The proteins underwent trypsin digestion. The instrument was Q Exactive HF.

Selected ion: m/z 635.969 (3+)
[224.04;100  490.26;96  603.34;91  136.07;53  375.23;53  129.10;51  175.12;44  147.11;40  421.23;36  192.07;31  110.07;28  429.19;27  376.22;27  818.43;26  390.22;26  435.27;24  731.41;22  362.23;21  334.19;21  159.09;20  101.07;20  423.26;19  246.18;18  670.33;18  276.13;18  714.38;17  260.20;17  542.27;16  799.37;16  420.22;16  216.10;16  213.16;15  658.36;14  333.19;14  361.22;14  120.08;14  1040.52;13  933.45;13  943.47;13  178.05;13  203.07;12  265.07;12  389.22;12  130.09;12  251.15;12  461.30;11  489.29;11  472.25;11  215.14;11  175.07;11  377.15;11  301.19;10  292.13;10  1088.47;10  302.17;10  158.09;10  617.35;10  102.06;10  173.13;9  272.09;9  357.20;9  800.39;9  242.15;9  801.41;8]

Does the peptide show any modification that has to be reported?
No, none.

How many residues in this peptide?
It has 16 residues.

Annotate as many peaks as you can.
175.12 (y1 +R), 375.23 (y3 +SL), 490.26 (y4 +D), 603.34 (y5 +I), 302.17 (y5++), 731.41 (y6 +Q), 818.43 (y7 +S), 933.45 (y8 +D), 292.13 (b2 +YQ), 429.19 (b3 +H), 542.27 (b4 +L), 670.33 (b5 +Q), 799.37 (b6 +E), 158.09 (y1-NH3), 472.25 (y4-H2O), 714.38 (y6-NH3), 357.20 (y6-H2O++), 801.41 (y7-NH3), 175.07 (SS internal), 203.07 (SD internal), 216.10 (SQ internal), 242.15 (LQ internal), 251.15 (HL internal), 101.07 (imm Q), 102.06 (imm E), 110.07 (imm H), 136.07 (imm Y)

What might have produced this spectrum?
YQHLQESSDSQIDSLR (prob. 0.99)

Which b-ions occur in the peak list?
b2, b3, b4, b5 and b6.